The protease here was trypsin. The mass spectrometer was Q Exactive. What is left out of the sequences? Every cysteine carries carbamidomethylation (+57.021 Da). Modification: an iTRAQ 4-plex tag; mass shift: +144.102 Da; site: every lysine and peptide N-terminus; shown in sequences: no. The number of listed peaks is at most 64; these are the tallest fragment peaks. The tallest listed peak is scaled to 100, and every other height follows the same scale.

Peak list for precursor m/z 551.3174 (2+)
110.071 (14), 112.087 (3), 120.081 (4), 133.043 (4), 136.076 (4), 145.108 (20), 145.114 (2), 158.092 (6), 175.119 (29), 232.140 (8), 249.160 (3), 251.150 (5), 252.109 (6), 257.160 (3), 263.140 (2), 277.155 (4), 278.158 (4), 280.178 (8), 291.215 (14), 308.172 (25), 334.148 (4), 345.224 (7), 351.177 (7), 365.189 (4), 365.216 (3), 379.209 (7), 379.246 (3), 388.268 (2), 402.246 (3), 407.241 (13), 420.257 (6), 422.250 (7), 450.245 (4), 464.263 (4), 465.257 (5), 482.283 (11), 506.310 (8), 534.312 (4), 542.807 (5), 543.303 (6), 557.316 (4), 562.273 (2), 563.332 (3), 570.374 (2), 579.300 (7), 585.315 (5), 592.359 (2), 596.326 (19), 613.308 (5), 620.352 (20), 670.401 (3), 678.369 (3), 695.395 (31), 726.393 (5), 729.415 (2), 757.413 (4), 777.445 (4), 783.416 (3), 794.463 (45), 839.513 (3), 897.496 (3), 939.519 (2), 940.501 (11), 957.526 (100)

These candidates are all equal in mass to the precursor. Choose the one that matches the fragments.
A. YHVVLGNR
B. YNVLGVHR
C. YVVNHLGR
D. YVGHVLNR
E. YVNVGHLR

Chosen: C (YVVNHLGR). The b and y ions that match come to 5 for A, 4 for B, 14 for C, 7 for D and 8 for E.

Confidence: 99%
Fragment assignments:
175.119 → y1
232.140 → y2
345.224 → y3
482.283 → y4
596.326 → y5
695.395 → y6
794.463 → y7
308.172 → b1
407.241 → b2
506.310 → b3
620.352 → b4
757.413 → b5
379.209 → b5++
464.263 → b7++
158.092 → y1-NH3
465.257 → y4-NH3
579.300 → y5-NH3
678.369 → y6-NH3
280.178 → a1
379.246 → a2
592.359 → a4
729.415 → a5
542.807 → prec-NH3++
251.150 → internal HL
252.109 → internal NH
351.177 → internal VNH
450.245 → internal VVNH
110.071 → imm(H)
112.087 → imm(R-NH3)
136.076 → imm(Y)
145.108 → cleaved tag